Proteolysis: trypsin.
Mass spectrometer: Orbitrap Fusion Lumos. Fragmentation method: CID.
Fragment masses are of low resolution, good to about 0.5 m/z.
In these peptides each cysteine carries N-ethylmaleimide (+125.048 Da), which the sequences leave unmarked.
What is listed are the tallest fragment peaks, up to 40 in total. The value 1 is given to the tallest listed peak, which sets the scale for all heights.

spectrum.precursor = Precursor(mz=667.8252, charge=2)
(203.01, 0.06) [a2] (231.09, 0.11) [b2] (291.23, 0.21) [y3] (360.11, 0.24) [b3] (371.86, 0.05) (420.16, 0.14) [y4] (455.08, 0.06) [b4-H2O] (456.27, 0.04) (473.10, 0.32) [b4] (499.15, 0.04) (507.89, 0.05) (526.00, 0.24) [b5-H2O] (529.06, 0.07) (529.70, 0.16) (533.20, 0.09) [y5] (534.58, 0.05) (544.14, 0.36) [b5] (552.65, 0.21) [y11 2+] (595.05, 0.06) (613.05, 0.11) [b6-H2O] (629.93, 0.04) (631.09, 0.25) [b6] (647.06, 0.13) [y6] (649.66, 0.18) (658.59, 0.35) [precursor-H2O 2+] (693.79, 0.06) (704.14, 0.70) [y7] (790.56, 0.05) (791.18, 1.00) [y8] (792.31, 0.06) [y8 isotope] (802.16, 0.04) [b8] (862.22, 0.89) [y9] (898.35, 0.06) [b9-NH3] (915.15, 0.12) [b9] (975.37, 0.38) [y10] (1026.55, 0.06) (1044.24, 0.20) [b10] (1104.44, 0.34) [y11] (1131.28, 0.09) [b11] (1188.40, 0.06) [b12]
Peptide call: TEELASGNIESGK
Assignment confidence: 99%
Other candidates: n/a
Mods: none
Error: -0.2 ppm
Share of listed intensity explained: 88%
Bond coverage: 11 of 12
Precursor neutral mass: 1333.636 Da
Residues whose order the peaks leave open: T1-E2